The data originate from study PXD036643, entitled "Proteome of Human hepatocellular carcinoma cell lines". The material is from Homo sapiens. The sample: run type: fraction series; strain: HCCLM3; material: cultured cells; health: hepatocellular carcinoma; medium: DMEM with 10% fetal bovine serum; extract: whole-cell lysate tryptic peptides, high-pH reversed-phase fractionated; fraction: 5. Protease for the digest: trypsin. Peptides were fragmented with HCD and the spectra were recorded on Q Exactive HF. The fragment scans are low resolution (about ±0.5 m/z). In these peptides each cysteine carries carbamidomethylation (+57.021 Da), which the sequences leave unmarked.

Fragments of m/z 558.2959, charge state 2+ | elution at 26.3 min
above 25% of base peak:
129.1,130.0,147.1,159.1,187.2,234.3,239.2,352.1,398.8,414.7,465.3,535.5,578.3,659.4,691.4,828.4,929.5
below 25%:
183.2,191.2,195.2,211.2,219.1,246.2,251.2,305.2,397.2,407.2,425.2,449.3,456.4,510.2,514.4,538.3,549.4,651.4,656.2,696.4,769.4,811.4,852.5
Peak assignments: {"129.1": "y1-H2O", "147.1": "y1", "159.1": "a2", "187.2": "b2", "234.3": "y2", "305.2": "y3", "397.2": "a4", "407.2": "b4-H2O", "414.7": "y7++", "425.2": "b4", "456.4": "y8-H2O++", "465.3": "y4 or y8++", "538.3": "b5", "549.4": "precursor-H2O++", "578.3": "y5", "651.4": "b6", "691.4": "y6", "811.4": "b7", "828.4": "y7", "929.5": "y8"}
Possible identities:
- SVTHLLCASK, 0.99
Mods: only the fixed ones
Molecular formula: C47H82N14O15S
Theoretical neutral mass: 1114.5805 Da
Precursor error: -2.9 ppm
Explained intensity: 64%
Bond coverage: 8 of 9
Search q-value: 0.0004
From protein: Sodium-coupled neutral amino acid symporter 2 (SLC38A2, Q96QD8)
Position in protein: 397-406
Neutral mass: 1114.577 Da
Residues whose order the peaks leave open: S1-V2